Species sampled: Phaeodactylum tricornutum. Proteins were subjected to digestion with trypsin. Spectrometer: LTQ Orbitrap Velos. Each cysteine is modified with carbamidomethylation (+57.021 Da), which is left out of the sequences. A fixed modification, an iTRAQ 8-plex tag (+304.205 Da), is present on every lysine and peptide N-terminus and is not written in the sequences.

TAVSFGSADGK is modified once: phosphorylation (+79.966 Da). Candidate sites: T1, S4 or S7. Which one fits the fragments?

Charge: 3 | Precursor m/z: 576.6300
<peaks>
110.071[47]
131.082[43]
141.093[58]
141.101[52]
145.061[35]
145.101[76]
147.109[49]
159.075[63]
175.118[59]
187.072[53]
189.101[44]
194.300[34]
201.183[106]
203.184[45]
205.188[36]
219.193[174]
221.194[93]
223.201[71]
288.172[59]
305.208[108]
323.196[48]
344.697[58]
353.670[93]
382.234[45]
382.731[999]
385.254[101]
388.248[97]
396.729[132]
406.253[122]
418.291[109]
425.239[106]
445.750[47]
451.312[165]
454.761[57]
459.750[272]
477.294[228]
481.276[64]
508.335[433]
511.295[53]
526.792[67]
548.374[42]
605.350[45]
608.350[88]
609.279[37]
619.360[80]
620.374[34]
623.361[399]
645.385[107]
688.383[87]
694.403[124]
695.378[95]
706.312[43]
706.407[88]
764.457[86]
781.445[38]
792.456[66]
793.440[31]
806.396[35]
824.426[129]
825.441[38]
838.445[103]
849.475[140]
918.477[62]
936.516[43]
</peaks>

TAVS[Phospho]FGSADGK, with S4 as the site. b(1) at 406.253 and b(2) at 477.294: consistent with S4, not with T1. Ion evidence (y(5) at 781.445 and y(6) at 838.445) fits S4, not S7.

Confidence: 0.99
Fragment annotation:
- 451.312: y(1)
- 508.335: y(2)
- 623.361: y(3)
- 694.403: y(4)
- 781.445: y(5)
- 838.445: y(6)
- 406.253: b(1)
- 477.294: b(2)
- 605.350: y(3)-H2O
- 645.385: b(4)-H3PO4
- 792.456: b(5)-H3PO4
- 849.475: b(6)-H3PO4
- 936.516: b(7)-H3PO4
- 548.374: a(3)
- 305.208: whole tag